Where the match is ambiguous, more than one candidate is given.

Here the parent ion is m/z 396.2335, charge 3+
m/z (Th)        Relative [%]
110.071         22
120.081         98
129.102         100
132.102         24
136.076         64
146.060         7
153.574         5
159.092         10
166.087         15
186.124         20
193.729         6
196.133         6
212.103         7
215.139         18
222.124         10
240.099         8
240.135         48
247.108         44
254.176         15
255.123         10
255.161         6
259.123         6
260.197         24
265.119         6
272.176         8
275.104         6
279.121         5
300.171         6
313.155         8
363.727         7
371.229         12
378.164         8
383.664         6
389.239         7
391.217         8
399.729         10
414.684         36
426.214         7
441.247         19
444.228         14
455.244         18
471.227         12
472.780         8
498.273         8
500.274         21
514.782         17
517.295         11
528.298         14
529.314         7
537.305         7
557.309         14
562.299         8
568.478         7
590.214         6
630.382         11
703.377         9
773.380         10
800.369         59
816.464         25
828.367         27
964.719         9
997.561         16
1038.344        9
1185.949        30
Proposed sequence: LEKWIQEKL - very strong
Mods: none
Elemental formula: C56H91N13O15
Calculated monoisotopic mass: 1185.6758 Da
Mass error: +2.4 ppm
Bond coverage: 8 of 8
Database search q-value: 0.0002
Source protein: Spectrin alpha chain, non-erythrocytic 1 (SPTAN1, Q13813)
Location: 56-64
Organism: Homo sapiens
Peak labels:
132.10 → y1+
159.09 → imm W
215.14 → a2+
260.20 → y2+
371.23 → b3+
389.24 → y3+
391.22 → b6-NH3++
399.73 → b6++
426.21 → EKW-H2O internal
444.23 → EKW internal
455.24 → b7-H2O++
472.78 → y7++
500.27 → y4-NH3+
517.30 → y4+
528.30 → b8++
529.31 → a4+
537.31 → y8++
557.31 → b4+
630.38 → y5+
816.46 → y6+

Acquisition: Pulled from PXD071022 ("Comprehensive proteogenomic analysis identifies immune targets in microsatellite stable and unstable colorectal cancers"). The sample is from Homo sapiens. Digestion enzyme: none used. Instrument: Orbitrap Ascend.